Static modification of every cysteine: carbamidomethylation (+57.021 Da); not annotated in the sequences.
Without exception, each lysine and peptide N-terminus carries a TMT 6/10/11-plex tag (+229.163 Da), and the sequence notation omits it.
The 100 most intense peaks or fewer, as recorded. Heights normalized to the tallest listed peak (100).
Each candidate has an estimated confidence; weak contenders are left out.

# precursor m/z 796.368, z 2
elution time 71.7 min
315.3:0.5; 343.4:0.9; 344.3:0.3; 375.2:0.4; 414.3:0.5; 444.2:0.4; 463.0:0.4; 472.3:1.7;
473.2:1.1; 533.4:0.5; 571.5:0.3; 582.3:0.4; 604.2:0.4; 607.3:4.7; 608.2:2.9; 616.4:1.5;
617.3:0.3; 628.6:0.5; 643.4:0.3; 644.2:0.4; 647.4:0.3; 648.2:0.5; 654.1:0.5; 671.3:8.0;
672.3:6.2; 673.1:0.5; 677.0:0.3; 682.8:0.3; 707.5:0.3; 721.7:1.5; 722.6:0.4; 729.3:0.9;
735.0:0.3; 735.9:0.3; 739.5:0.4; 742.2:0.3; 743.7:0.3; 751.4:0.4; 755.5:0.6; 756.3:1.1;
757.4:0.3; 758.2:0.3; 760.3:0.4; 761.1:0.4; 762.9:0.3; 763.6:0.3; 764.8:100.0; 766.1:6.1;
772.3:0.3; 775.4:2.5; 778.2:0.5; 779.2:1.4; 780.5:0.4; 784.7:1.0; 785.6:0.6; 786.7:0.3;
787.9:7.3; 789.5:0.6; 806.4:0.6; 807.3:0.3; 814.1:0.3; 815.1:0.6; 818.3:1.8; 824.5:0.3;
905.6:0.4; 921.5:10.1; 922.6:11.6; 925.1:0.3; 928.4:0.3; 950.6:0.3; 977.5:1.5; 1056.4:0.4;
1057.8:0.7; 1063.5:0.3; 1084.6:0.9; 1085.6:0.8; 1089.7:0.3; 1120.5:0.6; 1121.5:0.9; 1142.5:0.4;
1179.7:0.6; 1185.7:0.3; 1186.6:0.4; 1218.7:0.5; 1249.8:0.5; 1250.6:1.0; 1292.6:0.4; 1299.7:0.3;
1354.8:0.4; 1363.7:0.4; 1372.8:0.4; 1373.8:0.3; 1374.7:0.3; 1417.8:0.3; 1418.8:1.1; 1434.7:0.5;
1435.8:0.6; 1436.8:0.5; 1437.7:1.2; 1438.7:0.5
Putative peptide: LEGNYDYGM(ox)ER
Chance of being right: 60%
Measured neutral mass: 1590.721 Da
Matched peaks: y5 = 671.3 | b6 = 921.5

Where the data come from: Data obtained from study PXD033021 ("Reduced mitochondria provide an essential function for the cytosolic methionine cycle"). Source species: Paratrimastix pyriformis. Recorded for this sample: material: cells; tmt channels: differential centrifugation subcellular fractions (LOPIT). Enzymatic digestion was performed using trypsin. Spectra from Orbitrap Fusion, fragmentation method CID. MS2 resolution: low (0.5 m/z tolerance).